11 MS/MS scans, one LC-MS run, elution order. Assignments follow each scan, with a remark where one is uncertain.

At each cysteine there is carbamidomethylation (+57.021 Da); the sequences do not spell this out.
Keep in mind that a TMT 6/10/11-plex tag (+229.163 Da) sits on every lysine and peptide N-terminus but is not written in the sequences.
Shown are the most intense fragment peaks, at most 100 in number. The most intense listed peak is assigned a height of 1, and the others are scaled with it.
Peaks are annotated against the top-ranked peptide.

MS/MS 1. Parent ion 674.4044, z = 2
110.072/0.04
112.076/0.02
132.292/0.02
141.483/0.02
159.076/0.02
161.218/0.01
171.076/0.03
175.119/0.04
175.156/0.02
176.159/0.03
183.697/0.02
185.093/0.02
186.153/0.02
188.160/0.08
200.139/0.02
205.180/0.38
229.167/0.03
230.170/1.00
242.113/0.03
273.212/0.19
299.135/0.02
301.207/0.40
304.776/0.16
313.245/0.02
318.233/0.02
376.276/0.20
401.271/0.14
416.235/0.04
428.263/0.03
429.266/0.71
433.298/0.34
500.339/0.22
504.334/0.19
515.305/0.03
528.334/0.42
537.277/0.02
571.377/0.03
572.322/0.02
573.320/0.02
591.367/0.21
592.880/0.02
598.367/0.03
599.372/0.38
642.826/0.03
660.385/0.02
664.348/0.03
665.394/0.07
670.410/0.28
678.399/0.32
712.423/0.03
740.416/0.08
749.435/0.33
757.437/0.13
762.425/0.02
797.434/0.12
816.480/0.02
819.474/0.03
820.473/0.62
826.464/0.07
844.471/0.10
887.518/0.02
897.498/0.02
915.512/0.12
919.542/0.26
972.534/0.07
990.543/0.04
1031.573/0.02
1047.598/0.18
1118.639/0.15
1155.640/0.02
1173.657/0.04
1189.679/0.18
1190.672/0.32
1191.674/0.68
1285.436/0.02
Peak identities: internal-AS 159.076 | tag ion 230.170 | a1 273.212 | b1 301.207 | y1 376.276 | a2 401.271 | b2 429.266 | y2 433.298 | a3 500.339 | y3 504.334 | b3 528.334 | a4 571.377 | y4 591.367 | b4 599.372 | y5-H2O 660.385 | prec-H2O++ 665.394 | b5 670.410 | y5 678.399 | b6-NH3 740.416 | y6 749.435 | b6 757.437 | a7 816.480 | y7 820.473 | b7-H2O 826.464 | b7 844.471 | a8 887.518 | b8-H2O 897.498 | b8 915.512 | y8 919.542 | b9 972.534 | y9 1047.598
Leading candidate: AQVAASSAGK, 99%
Formula: C52[13C]8H104N14[15N]2O18 | Intensity explained: 71% | Backbone bonds with an ion: 9 of 9 | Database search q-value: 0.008

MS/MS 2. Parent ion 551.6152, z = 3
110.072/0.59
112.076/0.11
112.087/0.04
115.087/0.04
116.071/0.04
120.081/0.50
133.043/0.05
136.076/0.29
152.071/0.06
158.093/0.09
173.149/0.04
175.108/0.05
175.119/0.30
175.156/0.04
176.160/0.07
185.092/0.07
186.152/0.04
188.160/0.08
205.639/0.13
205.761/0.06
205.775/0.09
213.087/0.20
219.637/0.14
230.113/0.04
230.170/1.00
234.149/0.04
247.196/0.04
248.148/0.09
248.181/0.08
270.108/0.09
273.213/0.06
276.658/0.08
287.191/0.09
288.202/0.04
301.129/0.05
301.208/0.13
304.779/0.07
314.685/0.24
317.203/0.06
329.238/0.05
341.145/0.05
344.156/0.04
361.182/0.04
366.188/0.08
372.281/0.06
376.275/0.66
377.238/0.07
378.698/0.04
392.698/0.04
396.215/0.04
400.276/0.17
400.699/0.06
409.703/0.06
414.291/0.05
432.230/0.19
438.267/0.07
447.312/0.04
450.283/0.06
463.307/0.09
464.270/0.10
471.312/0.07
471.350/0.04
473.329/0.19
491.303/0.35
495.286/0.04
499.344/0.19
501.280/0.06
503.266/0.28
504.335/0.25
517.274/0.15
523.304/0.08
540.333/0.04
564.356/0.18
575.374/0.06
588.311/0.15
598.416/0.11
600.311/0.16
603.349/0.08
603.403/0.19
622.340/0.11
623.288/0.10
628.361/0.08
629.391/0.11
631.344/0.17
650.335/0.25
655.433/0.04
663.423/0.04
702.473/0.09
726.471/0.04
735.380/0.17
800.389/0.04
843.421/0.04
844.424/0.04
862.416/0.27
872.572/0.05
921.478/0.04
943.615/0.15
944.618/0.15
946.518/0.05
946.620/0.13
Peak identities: H immonium 110.072 | F immonium 120.081 | Y immonium 136.076 | tag ion 230.170 | y3++ 314.685 | b1 317.203 | y1 376.275 | y4++ 396.215 | b2 432.230 | y2 491.303 | b3 503.266 | a4 622.340 | y3 628.361 | b4 650.335 | b6 862.416
Leading candidate: SDAFPDYHDK, 99%
Formula: C69[13C]8H111N15[15N]2O23 | Intensity explained: 40% | Backbone bonds with an ion: 8 of 9 | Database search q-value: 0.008

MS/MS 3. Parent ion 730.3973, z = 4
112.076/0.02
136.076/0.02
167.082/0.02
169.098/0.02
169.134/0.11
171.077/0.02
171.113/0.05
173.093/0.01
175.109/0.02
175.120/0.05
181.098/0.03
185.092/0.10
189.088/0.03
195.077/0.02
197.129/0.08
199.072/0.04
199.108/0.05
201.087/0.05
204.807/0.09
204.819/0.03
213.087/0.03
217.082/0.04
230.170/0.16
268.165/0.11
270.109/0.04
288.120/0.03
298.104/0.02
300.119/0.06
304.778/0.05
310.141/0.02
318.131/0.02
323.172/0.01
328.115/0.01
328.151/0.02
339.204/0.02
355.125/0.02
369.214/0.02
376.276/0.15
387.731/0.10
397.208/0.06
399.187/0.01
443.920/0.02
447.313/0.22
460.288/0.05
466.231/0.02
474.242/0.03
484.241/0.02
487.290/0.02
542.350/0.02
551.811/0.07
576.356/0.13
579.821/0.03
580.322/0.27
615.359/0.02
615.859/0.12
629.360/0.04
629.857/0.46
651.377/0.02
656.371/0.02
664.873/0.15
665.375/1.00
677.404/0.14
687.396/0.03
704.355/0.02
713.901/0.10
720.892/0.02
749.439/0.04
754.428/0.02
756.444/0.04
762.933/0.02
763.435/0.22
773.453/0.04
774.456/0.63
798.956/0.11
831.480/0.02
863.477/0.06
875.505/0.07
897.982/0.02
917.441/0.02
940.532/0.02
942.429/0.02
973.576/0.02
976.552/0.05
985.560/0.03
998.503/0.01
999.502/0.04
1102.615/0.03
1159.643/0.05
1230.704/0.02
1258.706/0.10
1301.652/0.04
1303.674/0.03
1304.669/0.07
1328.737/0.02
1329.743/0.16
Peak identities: internal-AP 169.098 | internal-PV-CO 169.134 | internal-VA 171.113 | internal-AE-CO 173.093 | internal-TP-H2O 181.098 | internal-ES-CO 189.088 | internal-PV 197.129 | internal-ES-H2O 199.072 | internal-TP 199.108 | internal-AE 201.087 | internal-ES 217.082 | tag ion 230.170 | internal-VAP 268.165 | internal-AES-H2O 270.109 | internal-AES 288.120 | internal-SET-H2O 300.119 | internal-PTE-H2O 310.141 | internal-SET 318.131 | internal-PTE 328.151 | y4++ 339.204 | y1 376.276 | y5++ 387.731 | internal-PVAE 397.208 | internal-PTEA 399.187 | y2 447.313 | internal-PVAES 484.241 | b5++ 487.290 | b6++ 551.811 | y3 576.356 | b7++ 580.322 | b8++ 629.857 | b9-H2O++ 656.371 | b9++ 665.375 | y4 677.404 | b10++ 713.901 | b11-H2O++ 754.428 | y5-H2O 756.444 | b11++ 763.435 | y5 774.456 | b12++ 798.956 | b13++ 863.477 | y6 875.505 | b14-H2O++ 897.982 | b5 973.576 | y7 976.552 | b6 1102.615 | b7 1159.643 | a8 1230.704 | b8 1258.706 | b9 1329.743
Leading candidate: KEEGAEGVAPVAESETTPTEAK at M+1, 99%
Formula: C117[13C]12H212N27[15N]3O45 | Intensity explained: 78% | Backbone bonds with an ion: 16 of 21 | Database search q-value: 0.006

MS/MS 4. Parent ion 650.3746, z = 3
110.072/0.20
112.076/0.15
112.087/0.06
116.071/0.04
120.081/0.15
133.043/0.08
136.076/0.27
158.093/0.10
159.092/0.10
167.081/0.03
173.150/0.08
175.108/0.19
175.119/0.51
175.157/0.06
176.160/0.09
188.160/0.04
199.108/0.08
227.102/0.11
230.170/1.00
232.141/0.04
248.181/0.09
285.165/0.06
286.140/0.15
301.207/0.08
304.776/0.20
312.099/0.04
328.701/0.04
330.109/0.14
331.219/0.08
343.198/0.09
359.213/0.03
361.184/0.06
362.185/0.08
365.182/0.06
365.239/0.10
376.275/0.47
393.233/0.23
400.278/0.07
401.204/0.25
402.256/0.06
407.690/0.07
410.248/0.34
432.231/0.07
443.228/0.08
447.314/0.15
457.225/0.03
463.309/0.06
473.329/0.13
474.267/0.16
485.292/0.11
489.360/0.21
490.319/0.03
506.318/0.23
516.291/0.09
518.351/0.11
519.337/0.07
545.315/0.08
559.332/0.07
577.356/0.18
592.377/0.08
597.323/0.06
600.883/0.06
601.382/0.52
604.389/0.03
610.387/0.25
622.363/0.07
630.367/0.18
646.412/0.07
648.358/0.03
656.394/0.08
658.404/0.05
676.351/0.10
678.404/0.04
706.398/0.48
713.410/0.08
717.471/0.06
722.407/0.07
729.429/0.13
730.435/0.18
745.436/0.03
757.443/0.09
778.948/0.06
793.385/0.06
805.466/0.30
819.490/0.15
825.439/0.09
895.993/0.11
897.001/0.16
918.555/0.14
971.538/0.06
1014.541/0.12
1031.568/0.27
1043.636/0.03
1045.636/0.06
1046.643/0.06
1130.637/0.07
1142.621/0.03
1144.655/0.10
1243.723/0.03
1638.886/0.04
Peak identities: tag ion 230.170 | y1 376.275 | y2 447.314 | y3 518.351 | b3 545.315 | y4 646.412 | b4 658.404 | b5 745.436 | b8-NH3 1014.541 | b8 1031.568
Leading candidate: VSELSTANASLQAAK at M+1, 80%

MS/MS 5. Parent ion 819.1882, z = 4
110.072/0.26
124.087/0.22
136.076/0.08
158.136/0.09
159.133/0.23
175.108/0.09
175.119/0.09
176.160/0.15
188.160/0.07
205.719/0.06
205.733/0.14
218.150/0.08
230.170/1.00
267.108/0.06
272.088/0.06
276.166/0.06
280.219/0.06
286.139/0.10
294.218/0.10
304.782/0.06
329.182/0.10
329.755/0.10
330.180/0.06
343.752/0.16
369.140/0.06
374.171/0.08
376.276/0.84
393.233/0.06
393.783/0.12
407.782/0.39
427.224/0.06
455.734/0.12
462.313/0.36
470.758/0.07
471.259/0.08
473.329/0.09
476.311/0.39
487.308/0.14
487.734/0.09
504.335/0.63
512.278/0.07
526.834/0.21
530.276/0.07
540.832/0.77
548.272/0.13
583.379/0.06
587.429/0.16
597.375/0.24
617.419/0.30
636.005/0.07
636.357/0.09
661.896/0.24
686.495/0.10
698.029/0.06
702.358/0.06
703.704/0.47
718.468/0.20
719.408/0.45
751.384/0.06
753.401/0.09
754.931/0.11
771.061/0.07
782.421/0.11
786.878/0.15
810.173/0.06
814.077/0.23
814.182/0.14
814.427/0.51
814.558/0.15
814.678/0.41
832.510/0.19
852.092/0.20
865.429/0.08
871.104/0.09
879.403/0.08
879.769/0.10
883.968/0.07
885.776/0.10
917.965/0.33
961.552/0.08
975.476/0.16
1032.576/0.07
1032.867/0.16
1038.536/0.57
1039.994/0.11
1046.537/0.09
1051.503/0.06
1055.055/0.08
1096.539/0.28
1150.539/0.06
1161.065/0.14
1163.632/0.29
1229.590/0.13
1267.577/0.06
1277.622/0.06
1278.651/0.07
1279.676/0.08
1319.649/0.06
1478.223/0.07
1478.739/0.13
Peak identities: H immonium 110.072 | tag ion 230.170 | internal-HE 267.108 | b1++ 294.218 | internal-NTL 329.182 | b2++ 343.752 | y1 376.276 | b3++ 407.782 | b4++ 476.311 | y2-NH3 487.308 | y2 504.335 | b5++ 540.832 | b1 587.429 | b6++ 597.375 | y3 617.419 | b7++ 661.896 | b2 686.495 | b14+++ 703.704 | y4 718.468 | b8++ 719.408 | y11++ 753.401 | b9++ 754.931 | b16+++ 771.061 | b17+++ 814.077 | prec-H2O++++ 814.182 | prec-NH3++++ 814.427 | b3 814.558 | prec-NH3++++ isotope 814.678 | y5 832.510 | b18+++ 852.092 | b11++ 883.968 | b19+++ 885.776 | y14++ 917.965 | y6 961.552 | y15++ 975.476 | y16++ 1039.994 | b14-NH3++ 1046.537 | b14++ 1055.055 | y17++ 1096.539 | y18++ 1161.065 | y8 1163.632 | y19++ 1229.590 | y9 1278.651 | b19-NH3++ 1319.649
Leading candidate: KVQHELEDAEERADMAENTLQK at M+2, 99%
Formula: C130[13C]12H234N35[15N]3O47S | Intensity explained: 66% | Backbone bonds with an ion: 18 of 21

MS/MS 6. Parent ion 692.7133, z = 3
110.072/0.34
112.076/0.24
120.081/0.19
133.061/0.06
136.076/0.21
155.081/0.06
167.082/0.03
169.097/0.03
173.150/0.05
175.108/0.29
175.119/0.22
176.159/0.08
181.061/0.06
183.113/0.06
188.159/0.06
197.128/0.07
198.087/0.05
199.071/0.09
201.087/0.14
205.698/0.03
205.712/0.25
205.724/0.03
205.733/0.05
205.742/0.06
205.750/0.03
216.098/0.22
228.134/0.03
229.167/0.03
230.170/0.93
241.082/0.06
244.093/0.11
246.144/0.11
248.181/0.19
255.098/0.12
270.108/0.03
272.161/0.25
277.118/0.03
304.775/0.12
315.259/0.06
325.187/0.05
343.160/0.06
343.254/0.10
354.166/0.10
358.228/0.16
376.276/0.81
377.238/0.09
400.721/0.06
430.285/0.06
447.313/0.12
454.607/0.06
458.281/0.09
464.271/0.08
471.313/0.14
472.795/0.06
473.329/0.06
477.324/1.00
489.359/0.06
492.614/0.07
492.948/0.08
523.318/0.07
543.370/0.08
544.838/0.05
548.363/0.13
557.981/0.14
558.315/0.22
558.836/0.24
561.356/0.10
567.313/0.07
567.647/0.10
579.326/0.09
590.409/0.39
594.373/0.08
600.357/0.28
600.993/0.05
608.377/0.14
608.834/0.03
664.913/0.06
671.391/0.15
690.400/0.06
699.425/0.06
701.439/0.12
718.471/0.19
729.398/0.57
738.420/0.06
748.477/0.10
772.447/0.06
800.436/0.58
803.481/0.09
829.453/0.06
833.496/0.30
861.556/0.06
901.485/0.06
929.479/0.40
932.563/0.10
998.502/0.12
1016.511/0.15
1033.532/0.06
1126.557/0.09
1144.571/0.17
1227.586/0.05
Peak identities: tag ion 230.170 | internal-QVN[Deamidated] 343.160 | b1 358.228 | y1 376.276 | b2 471.313 | y2 477.324 | y3 590.409 | b3 600.357 | y4-NH3 701.439 | y4 718.471 | b4 729.398 | b5 800.436 | y5 833.496 | a6 901.485 | b6 929.479 | y6 932.563 | b7-H2O 998.502 | b7 1016.511 | b8-H2O 1126.557 | b8 1144.571
Leading candidate: QLEEAESQVN[Deamidated]QLTK, 99%
Formula: C83[13C]8H152N20[15N]2O32 | Intensity explained: 46% | Backbone bonds with an ion: 13 of 13 | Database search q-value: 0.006

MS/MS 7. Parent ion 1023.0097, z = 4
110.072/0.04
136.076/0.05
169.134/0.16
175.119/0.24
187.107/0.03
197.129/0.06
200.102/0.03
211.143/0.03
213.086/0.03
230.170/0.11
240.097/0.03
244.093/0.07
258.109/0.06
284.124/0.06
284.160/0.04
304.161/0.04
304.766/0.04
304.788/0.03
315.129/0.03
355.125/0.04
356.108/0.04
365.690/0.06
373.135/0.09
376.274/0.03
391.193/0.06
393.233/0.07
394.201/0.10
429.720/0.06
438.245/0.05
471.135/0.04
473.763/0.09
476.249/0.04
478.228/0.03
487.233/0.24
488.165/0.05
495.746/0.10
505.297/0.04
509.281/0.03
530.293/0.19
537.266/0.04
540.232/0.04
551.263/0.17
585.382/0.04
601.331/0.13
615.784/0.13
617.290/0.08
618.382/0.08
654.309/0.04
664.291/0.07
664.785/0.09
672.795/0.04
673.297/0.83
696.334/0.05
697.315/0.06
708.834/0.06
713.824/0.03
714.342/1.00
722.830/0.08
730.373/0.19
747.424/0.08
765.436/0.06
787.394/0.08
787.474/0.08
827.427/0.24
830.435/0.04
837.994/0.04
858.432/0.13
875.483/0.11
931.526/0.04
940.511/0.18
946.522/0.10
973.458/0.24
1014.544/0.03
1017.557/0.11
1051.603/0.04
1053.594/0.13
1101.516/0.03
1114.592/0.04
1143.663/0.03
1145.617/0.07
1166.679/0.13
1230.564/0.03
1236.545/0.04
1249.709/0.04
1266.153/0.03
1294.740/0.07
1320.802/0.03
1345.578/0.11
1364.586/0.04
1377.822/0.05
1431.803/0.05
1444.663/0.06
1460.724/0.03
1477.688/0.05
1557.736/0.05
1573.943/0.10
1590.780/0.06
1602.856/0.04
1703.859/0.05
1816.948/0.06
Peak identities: H immonium 110.072 | Y immonium 136.076 | internal-PV-CO 169.134 | y1 175.119 | internal-VS 187.107 | internal-PV 197.129 | internal-LP 211.143 | tag ion 230.170 | internal-QE-H2O 240.097 | internal-DQ 244.093 | internal-QE 258.109 | internal-PVS 284.160 | internal-ADQ 315.129 | internal-DQE-H2O 355.125 | b4++ 365.690 | internal-DQE 373.135 | y3 391.193 | b1 393.233 | b5++ 394.201 | b6++ 429.720 | b7-H2O++ 478.228 | b7++ 487.233 | internal-DQED 488.165 | b2 530.293 | internal-PPETD 540.232 | b8++ 551.263 | b3 601.331 | b9++ 615.784 | y5 617.290 | b10-H2O++ 664.291 | b10-NH3++ 664.785 | b10++ 673.297 | y6-H2O 696.334 | y6-NH3 697.315 | b11-H2O++ 713.824 | y6 714.342 | b11++ 722.830 | b4 730.373 | b5 787.394 | y7 827.427 | a6 830.435 | b6 858.432 | y8 940.511 | b7 973.458 | y9 1053.594 | b8 1101.516 | y10 1166.679 | b9 1230.564 | y11 1294.740 | b10 1345.578 | y12 1431.803 | b11 1444.663 | b12 1557.736 | y14 1602.856
Leading candidate: YHAEGADQEDVLPVSGYYNFGNHQLIILPPETDR at M+2, 95%
Formula: C181[13C]4H273N46[15N]O58 | Intensity explained: 73% | Backbone bonds with an ion: 23 of 33

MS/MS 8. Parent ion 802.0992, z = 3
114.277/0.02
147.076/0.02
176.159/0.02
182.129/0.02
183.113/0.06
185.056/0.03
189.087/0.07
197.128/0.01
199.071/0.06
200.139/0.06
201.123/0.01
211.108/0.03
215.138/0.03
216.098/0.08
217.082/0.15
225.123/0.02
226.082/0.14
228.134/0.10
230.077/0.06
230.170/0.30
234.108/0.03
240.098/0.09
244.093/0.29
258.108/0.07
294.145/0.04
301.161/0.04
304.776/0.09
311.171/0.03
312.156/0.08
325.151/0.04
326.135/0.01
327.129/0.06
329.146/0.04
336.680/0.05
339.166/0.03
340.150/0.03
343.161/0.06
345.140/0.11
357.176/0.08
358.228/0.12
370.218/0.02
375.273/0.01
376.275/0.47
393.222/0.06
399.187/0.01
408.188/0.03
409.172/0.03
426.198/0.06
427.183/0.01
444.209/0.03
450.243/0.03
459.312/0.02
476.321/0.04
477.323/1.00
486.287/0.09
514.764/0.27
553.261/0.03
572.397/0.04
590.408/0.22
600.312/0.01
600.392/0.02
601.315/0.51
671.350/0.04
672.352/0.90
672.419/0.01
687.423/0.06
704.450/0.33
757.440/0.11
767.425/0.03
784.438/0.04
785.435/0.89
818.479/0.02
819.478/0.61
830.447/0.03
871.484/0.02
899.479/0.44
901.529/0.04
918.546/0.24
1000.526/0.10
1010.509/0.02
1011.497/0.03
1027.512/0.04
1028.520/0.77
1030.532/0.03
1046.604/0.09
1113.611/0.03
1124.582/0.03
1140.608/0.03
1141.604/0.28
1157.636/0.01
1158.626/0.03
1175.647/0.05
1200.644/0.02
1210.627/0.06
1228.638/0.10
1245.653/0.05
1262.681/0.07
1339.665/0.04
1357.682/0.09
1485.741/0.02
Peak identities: internal-LS-H2O 183.113 | internal-SE-CO 189.087 | internal-LT-H2O 197.128 | internal-SE-H2O 199.071 | internal-IN-CO 200.139 | internal-LS 201.123 | internal-LT 215.138 | internal-QD-CO 216.098 | internal-SE 217.082 | internal-IN 228.134 | internal-DN 230.077 | tag ion 230.170 | internal-EQ-H2O 240.098 | internal-QD 244.093 | internal-EQ 258.108 | internal-SEQ-H2O 327.129 | internal-VDN 329.146 | internal-INE-H2O 339.166 | internal-QVD 343.161 | internal-SEQ 345.140 | internal-INE 357.176 | b1 358.228 | y1 376.275 | internal-NELS 444.209 | y2-H2O 459.312 | y2 477.323 | b2 486.287 | y3-H2O 572.397 | y3 590.408 | b3 601.315 | b4 672.352 | y4-NH3 687.423 | y4 704.450 | a5 757.440 | b5-H2O 767.425 | b5 785.435 | y5 819.478 | a6 871.484 | b6 899.479 | y6 918.546 | a7 1000.526 | b7-H2O 1010.509 | b7-NH3 1011.497 | b7 1028.520 | y7 1046.604 | a8 1113.611 | b8-NH3 1124.582 | b8 1141.604 | y8-H2O 1157.636 | y8-NH3 1158.626 | y8 1175.647 | a9 1200.644 | b9-H2O 1210.627 | b9 1228.638 | y9-NH3 1245.653 | y9 1262.681 | b10-H2O 1339.665 | b10 1357.682 | b11 1485.741
Leading candidate: QQDAINELSEQVDNLTK at M+1, 99%
Formula: C96[13C]8H173N25[15N]2O37 | Intensity explained: 86% | Backbone bonds with an ion: 16 of 16 | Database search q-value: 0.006

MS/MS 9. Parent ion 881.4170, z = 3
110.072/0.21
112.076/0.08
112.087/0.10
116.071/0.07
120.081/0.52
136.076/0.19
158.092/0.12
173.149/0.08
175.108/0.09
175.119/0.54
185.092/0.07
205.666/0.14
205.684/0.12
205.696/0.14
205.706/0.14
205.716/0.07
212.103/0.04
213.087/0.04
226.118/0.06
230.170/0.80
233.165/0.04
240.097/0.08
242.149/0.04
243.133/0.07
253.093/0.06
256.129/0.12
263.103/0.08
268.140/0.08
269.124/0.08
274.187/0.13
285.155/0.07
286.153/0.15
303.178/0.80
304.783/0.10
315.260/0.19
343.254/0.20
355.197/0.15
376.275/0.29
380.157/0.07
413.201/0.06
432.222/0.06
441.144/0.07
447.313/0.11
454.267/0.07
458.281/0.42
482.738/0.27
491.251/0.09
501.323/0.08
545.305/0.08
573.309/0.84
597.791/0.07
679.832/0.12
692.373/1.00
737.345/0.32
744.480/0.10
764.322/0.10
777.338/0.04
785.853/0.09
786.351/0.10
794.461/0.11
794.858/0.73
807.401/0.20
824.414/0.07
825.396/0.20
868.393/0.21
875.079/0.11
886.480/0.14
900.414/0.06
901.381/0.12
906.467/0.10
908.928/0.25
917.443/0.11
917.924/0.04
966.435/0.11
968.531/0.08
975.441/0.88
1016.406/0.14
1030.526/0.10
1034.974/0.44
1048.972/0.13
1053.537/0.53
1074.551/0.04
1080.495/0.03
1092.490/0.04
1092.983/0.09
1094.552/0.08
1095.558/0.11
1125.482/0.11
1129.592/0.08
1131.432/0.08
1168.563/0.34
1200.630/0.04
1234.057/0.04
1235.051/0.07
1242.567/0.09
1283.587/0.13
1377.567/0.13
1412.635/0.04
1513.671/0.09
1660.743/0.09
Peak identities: H immonium 110.072 | R-NH3 immonium 112.087 | F immonium 120.081 | y1-NH3 158.092 | y1 175.119 | tag ion 230.170 | internal-LE 243.133 | internal-DH 253.093 | internal-DF 263.103 | y2-NH3 286.153 | y2 303.178 | a1 315.260 | b1 343.254 | b5++ 413.201 | y3 432.222 | b2 458.281 | b6-NH3++ 482.738 | b6++ 491.251 | y4 545.305 | b3 573.309 | b9++ 679.832 | y5 692.373 | b10++ 737.345 | b11-H2O++ 785.853 | b11-NH3++ 786.351 | b11++ 794.858 | y6 807.401 | b5 825.396 | b12++ 868.393 | prec-H2O+++ 875.079 | y14-NH3++ 900.414 | y7 906.467 | y14++ 908.928 | b13++ 917.924 | y15++ 966.435 | b14++ 975.441 | y16++ 1034.974 | b15++ 1048.972 | y8 1053.537 | y17++ 1092.490 | y17++ isotope 1092.983 | y9 1168.563 | b18++ 1234.057 | y10 1283.587 | y11 1412.635 | y12 1513.671 | y13 1660.743
Leading candidate: IDDHDRFTEDDFVDFLEQR at M+1, 99%
Formula: C113[13C]4H170N29[15N]O40 | Intensity explained: 71% | Backbone bonds with an ion: 18 of 18 | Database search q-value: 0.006

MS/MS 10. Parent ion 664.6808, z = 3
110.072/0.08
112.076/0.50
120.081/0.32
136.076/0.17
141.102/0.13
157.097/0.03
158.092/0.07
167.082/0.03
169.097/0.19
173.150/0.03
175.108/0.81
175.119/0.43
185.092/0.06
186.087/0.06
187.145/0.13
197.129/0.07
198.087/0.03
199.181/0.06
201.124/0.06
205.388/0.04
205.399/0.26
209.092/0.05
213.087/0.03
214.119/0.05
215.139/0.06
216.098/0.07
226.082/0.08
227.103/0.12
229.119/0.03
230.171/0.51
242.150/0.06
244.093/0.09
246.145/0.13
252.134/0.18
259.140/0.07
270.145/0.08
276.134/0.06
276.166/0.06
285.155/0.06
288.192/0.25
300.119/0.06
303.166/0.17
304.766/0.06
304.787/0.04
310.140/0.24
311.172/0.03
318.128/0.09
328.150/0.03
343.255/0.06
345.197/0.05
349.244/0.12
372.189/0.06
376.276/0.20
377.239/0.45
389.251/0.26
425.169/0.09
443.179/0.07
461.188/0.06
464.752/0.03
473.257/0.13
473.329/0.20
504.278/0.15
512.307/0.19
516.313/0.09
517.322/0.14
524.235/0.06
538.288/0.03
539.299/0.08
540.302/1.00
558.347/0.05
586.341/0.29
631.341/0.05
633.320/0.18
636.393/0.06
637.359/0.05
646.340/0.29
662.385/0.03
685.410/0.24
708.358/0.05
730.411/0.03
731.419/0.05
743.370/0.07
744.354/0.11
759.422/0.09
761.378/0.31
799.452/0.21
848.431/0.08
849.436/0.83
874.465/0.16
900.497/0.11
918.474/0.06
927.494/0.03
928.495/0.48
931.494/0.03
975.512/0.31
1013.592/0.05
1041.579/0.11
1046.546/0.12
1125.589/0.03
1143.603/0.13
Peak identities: F immonium 120.081 | Y immonium 136.076 | y1-NH3 158.092 | y1 175.119 | tag ion 230.171 | internal-PAT-H2O 252.134 | y2-NH3 259.140 | internal-PAT 270.145 | y2 276.166 | internal-PPD 310.140 | a1 349.244 | y6-H2O++ 372.189 | b1 377.239 | y3 389.251 | y4 504.278 | a2 512.307 | b2 540.302 | y5 633.320 | b3 637.359 | y6-H2O 743.370 | y6-NH3 744.354 | y6 761.378 | b5 849.436 | y7 874.465 | y8 975.512 | y9 1046.546 | y10-H2O 1125.589 | y10 1143.603
Leading candidate: FYPPDPATLQEDLTR, 99%
Formula: C88[13C]4H139N20[15N]O28 | Intensity explained: 46% | Backbone bonds with an ion: 13 of 14 | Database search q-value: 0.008

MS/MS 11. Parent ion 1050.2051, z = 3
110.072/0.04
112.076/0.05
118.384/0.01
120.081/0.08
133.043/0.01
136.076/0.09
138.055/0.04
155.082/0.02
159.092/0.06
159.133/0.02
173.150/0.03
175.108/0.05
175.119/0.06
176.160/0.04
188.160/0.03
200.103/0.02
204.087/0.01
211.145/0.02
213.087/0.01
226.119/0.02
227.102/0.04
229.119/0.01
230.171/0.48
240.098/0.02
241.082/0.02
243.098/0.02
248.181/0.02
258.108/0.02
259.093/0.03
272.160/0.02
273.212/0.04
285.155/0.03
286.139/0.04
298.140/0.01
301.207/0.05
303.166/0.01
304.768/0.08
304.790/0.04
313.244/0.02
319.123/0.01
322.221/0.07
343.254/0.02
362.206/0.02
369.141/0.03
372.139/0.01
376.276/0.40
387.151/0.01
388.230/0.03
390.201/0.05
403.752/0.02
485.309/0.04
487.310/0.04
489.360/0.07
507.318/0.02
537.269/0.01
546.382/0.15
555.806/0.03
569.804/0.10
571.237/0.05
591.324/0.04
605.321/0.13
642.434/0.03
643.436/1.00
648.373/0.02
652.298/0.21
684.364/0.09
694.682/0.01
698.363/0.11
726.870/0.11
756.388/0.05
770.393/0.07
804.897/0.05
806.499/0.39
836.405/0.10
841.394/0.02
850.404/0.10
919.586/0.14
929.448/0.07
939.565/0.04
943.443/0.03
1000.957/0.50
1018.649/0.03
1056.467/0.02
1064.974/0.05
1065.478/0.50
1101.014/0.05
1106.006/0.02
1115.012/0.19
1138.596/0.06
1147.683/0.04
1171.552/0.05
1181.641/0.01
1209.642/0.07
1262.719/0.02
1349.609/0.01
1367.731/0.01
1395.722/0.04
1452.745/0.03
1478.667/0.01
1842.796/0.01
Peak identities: F immonium 120.081 | C(cam) immonium 133.043 | Y immonium 136.076 | internal-PG 155.082 | W immonium 159.092 | internal-EV 229.119 | tag ion 230.171 | y4++ 322.221 | a1 362.206 | y1 376.276 | b1 390.201 | y5++ 403.752 | internal-KE 487.310 | y2 489.360 | b2 537.269 | y3 546.382 | b5++ 569.804 | b6++ 605.321 | y4 643.436 | b3 652.298 | b7++ 698.363 | b8++ 726.870 | b9++ 770.393 | y5 806.499 | b10-H2O++ 841.394 | b10++ 850.404 | y6 919.586 | b11++ 943.443 | b12++ 1000.957 | y7 1018.649 | b13-H2O++ 1056.467 | b13++ 1065.478 | b14-H2O++ 1106.006 | b14++ 1115.012 | b5 1138.596 | b15++ 1171.552 | a6 1181.641 | b6 1209.642 | y9 1262.719 | b7 1395.722 | b8 1452.745
Leading candidate: CFDKEAWGSCWDEVIYPGIK at M+1, 99%
Formula: C136[13C]12H218N29[15N]3O39S2 | Intensity explained: 74% | Backbone bonds with an ion: 18 of 19 | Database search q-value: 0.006

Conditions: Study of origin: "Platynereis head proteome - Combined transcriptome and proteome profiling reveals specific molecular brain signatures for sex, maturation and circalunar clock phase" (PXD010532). The biological material was derived from Platynereis dumerilii. Sample details: material: head; time: immature; mixed in run: new moon and free-running full moon, immature heads. The sample was digested using trypsin. Note that the data were acquired on Q Exactive with HCD fragmentation.